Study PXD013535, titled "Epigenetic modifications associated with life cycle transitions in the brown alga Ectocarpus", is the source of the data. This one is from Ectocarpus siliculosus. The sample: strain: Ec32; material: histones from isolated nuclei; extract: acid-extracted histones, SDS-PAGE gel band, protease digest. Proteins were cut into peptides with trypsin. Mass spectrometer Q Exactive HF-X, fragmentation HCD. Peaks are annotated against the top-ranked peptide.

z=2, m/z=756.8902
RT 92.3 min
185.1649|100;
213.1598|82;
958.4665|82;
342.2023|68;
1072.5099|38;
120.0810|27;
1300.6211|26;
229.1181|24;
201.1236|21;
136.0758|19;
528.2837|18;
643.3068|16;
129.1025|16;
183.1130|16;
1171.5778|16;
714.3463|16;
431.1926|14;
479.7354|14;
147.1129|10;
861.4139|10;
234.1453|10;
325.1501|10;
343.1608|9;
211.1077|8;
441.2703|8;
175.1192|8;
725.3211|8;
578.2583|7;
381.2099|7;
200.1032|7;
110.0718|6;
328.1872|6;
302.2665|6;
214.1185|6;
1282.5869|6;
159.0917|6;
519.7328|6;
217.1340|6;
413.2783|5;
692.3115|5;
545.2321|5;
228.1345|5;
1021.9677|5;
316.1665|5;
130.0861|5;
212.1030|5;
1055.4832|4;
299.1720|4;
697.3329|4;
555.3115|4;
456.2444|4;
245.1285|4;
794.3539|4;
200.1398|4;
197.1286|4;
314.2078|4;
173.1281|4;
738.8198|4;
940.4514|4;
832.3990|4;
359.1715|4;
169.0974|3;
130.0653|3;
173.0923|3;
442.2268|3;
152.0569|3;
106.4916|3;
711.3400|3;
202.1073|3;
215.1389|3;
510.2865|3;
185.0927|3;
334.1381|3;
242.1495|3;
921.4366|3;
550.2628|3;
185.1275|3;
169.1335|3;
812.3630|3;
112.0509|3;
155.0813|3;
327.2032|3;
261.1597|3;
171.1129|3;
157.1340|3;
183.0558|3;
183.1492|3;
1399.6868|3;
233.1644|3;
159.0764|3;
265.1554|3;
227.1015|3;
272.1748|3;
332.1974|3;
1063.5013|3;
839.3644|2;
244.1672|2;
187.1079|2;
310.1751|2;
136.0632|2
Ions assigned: 120.08 immonium F | 129.10 y(1)-H2O | 130.09 y(1)-NH3 | 147.11 y(1) | 185.16 a(2) | 201.12 int. VE-CO | 211.11 int. VE-H2O | 212.10 int. NP | 213.16 b(2) | 214.12 int. VN | 217.13 int. PF-CO | 229.12 int. VE | 234.15 y(2) | 245.13 int. PF | 310.18 int. VEV-H2O | 314.21 a(3) | 316.17 int. PFA | 325.15 int. EVN-H2O | 328.19 int. VEV | 334.14 int. FAD | 342.20 b(3) | 343.16 int. EVN | 359.17 int. NPF | 381.21 y(3) | 413.28 a(4) | 431.19 int. PFAD | 441.27 b(4) | 442.23 int. VEVN | 479.74 y(8)^2+ | 528.28 y(4) | 555.31 b(5) | 578.26 int. PFADF | 643.31 y(5) | 714.35 y(6) | 861.41 y(7) | 940.45 y(8)-H2O | 958.47 y(8) | 1055.48 y(9)-NH3 | 1072.51 y(9) | 1171.58 y(10) | 1300.62 y(11) | 1399.69 y(12)
Best match: IVEVNPFADFFSK - firm, 99%
Modified residues: none
Molecular formula: C73H105N15O20
Calculated monoisotopic mass: 1511.7660 Da
Precursor mass error: -0.1 ppm
Cleavages seen: 12 of 12
Organism: Ectocarpus siliculosus
Observed mass: 1511.766 Da
Stretches of unproven order: none